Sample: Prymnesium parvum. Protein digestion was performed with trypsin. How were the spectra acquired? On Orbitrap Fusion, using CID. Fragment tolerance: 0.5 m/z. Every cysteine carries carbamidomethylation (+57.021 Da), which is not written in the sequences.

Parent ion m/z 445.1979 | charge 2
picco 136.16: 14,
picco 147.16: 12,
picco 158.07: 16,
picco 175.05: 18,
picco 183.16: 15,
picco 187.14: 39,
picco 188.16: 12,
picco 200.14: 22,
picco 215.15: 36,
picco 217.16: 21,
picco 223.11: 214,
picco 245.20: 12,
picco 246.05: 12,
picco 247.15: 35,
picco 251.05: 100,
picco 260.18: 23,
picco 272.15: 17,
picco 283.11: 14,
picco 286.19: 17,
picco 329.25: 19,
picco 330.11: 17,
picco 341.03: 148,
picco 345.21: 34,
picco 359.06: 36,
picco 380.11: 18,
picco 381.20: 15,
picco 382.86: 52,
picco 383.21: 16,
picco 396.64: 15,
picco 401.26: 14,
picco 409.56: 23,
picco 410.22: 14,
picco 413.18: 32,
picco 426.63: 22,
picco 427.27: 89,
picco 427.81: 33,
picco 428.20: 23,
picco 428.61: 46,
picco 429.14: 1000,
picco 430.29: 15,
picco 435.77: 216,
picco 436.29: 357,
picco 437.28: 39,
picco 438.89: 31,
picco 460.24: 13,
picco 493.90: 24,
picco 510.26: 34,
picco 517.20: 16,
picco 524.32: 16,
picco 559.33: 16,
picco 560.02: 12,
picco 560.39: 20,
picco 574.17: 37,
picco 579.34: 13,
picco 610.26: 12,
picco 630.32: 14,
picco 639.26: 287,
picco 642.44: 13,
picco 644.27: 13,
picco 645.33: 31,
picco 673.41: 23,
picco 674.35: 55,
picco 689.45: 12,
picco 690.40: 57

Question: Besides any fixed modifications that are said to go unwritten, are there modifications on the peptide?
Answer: No, none to report.

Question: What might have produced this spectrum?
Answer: {"SYEESFK": "good, 90%"}

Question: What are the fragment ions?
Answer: 510.26 (y4), 639.26 (y5), 251.05 (b2), 223.11 (a2), 436.29 (precursor-H2O++)